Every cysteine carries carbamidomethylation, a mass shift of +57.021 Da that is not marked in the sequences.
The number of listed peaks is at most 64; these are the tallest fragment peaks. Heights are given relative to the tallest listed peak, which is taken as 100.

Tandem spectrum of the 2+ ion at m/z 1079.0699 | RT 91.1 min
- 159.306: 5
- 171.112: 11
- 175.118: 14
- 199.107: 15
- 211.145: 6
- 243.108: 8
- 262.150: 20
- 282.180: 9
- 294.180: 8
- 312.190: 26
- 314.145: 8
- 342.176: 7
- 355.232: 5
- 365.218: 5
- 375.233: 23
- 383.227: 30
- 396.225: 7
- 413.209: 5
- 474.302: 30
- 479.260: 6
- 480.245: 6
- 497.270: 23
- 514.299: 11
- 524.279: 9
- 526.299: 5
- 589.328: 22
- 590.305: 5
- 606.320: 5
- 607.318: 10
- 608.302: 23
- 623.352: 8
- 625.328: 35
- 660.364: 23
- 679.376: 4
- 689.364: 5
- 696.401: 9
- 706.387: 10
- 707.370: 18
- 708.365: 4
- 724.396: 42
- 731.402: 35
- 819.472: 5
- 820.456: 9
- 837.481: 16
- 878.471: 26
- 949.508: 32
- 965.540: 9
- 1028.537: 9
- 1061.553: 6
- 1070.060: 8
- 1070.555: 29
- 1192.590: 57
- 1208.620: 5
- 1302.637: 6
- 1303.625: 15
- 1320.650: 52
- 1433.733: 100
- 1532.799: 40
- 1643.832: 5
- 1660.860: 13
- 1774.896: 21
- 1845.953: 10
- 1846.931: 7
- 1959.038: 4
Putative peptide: TPLANQVLQNEAFAADVLSR
Confidence in the match: near certain
Modifications: none
Chemical formula: C94H153N27O31
Theoretical neutral mass: 2156.1226 Da
Precursor error: +1.2 ppm
Explained intensity: 94%
Cleavages seen: 18 of 19
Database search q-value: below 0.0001
Species: Marchantia polymorpha
Stretches of unproven order: N10-E11
Interpreted peaks: 171.11 [a2] | 175.12 [y1] | 199.11 [b2] | 211.15 [internal-PL] | 243.11 [internal-NQ] | 262.15 [y2] | 282.18 [internal-PLA] | 294.18 [b3-H2O] | 312.19 [b3] | 314.15 [internal-ANQ] | 342.18 [internal-NQV] | 355.23 [a4] | 365.22 [b4-H2O] | 375.23 [y3] | 383.23 [b4] | 396.23 [internal-PLAN] | 474.30 [y4] | 479.26 [b5-H2O] | 480.25 [b5-NH3] | 497.27 [b5] | 524.28 [internal-PLANQ] | 589.33 [y5] | 607.32 [b6-H2O] | 608.30 [b6-NH3] | 623.35 [internal-PLANQV] | 625.33 [b6] | 660.36 [y6] | 696.40 [a7] | 706.39 [b7-H2O] | 707.37 [b7-NH3] | 708.37 [y13-H2O++] | 724.40 [b7] | 731.40 [y7] | 819.47 [b8-H2O] | 820.46 [b8-NH3] | 837.48 [b8] | 878.47 [y8] | 949.51 [y9] | 965.54 [b9] | 1028.54 [y19++] | 1070.06 [precursor-H2O++] | 1070.56 [precursor-NH3++] | 1192.59 [y11] | 1208.62 [b11] | 1302.64 [y12-H2O] | 1303.63 [y12-NH3] | 1320.65 [y12] | 1433.73 [y13] | 1532.80 [y14] | 1643.83 [y15-NH3] | 1660.86 [y15] | 1774.90 [y16] | 1845.95 [y17] | 1959.04 [y18]

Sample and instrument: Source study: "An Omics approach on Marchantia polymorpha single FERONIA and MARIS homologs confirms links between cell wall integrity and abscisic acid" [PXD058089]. Derived from Marchantia polymorpha. Recorded for this sample: run type: fraction series; material: thallus with rhizoids; pooled conditions: Tak-1, Tak-2, Mpfer-1, Mpmri-1; extract: strong cation exchange fractionation; fraction: SCX fraction 8. Proteins were subjected to digestion with trypsin. Tandem mass spectra were obtained on Q Exactive Plus by means of HCD fragmentation.